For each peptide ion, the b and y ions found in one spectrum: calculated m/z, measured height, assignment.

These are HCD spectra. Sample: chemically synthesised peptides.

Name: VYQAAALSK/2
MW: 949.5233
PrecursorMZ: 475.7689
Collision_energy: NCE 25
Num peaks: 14
147.113 2 y1
234.145 6 y2
263.139 32 b2
344.703 10 y7 2+
347.229 3 y3
391.198 10 b3
418.266 5 y4
426.235 19 y8 2+
462.235 2 b4
489.303 12 y5
560.340 52 y6
604.309 2 b6
688.399 100 y7
851.462 28 y8

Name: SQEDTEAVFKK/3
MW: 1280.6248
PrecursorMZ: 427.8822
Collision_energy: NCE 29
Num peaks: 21
147.113 30 y1
211.642 3 y3 2+
216.098 63 b2
261.176 12 y4 2+
275.208 40 y2
296.694 19 y5 2+
345.140 8 b3
361.216 2 y6 2+
411.740 27 y7 2+
422.276 100 y3
460.167 7 b4
469.253 28 y8 2+
521.345 63 y4
533.774 36 y9 2+
561.215 11 b5
592.382 94 y5
690.258 7 b6
721.424 30 y6
761.295 3 b7
822.472 19 y7
937.499 9 y8

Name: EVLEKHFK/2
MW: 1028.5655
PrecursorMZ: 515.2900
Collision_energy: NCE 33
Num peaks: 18
147.113 37 y1
229.118 38 b2
280.171 1 y4 2+
294.181 41 y2
342.202 5 b3
344.692 3 y5 2+
401.235 39 y6 2+
431.240 64 y3
442.237 4 b7 2+
450.769 18 y7 2+
471.245 3 b4
559.335 46 y4
599.340 2 b5
688.378 57 y5
736.399 3 b6
801.462 100 y6
883.467 14 b7
900.530 5 y7

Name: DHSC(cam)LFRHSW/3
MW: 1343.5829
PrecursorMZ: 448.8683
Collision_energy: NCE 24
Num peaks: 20
205.097 31 y1
253.093 68 b2
292.129 43 y2
340.125 5 b3
366.682 2 y5 2+
423.224 2 y6 2+
429.188 8 y3
458.708 12 b7 2+
500.156 10 b4
503.240 8 y7 2+
527.238 52 b8 2+
546.756 100 y8 2+
570.754 62 b9 2+
585.289 7 y4
613.240 5 b5
615.285 3 y9 2+
732.358 10 y5
760.308 1 b6
845.442 3 y6
916.409 6 b7